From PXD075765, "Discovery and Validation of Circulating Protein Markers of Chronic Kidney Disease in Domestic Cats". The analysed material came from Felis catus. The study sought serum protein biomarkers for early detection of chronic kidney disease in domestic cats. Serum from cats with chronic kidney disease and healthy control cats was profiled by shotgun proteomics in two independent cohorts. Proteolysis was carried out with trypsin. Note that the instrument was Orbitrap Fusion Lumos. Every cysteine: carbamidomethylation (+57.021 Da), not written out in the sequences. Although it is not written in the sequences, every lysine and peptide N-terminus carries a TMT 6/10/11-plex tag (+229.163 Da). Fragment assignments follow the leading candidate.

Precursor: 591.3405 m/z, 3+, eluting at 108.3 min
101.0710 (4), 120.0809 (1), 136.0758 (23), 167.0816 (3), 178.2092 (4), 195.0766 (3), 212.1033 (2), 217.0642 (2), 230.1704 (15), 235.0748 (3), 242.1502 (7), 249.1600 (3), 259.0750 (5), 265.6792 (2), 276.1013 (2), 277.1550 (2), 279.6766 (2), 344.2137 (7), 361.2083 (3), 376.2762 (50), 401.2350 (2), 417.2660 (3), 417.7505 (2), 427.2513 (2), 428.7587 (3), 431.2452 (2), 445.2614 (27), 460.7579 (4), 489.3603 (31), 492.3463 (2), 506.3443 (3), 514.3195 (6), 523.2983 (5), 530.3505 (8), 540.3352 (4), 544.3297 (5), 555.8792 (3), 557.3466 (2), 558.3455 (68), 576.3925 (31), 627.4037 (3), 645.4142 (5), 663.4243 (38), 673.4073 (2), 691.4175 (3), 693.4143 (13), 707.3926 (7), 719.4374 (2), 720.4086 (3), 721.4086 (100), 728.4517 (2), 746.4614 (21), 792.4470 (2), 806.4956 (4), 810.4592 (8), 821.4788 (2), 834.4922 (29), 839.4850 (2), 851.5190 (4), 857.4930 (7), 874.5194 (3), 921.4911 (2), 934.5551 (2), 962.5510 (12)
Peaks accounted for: y1+ +K at 376.2762; y2+ +L at 489.3603; y3+ +S at 576.3925; y4+ +S at 663.4243; y5+ +M(+15.99) at 810.4592; b1+ +N at 344.2137; b2+ +T at 445.2614; b3+ +L at 558.3455; b4+ +Y at 721.4086; b5+ +L at 834.4922; b6+ +Q at 962.5510; y4-H2O+ at 645.4142; y5-CH4SO+ at 746.4614; y5-H2O+ at 792.4470; y6-CH4SO+ at 874.5194; y6-NH3+ at 921.4911; y6-H2O++ at 460.7579; b2-H2O+ at 427.2513; b3-H2O+ at 540.3352; a2+ at 417.2660; a3+ at 530.3505; a4+ at 693.4143; a5+ at 806.4956; a6+ at 934.5551; int(M(+15.99)S-H2O) at 217.0642; int(M(+15.99)S) at 235.0748; int(LQ) at 242.1502; int(LY-CO) at 249.1600; int(QM(+15.99)) at 276.1013; int(LY) at 277.1550; Q immonium at 101.0710; Y immonium at 136.0758; whole tag at 230.1704
Candidate peptides: {"NTLYLQM(+15.99)SSLK": 0.99}
Molecular formula: C73[13C]8H136N16[15N]2O23S | Calculated monoisotopic mass: 1770.9956 Da | Precursor mass error: +2.3 ppm | Explained intensity: 85% | Backbone bonds with an ion: 10 of 10 | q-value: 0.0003 | Neutral mass: 1771.000 Da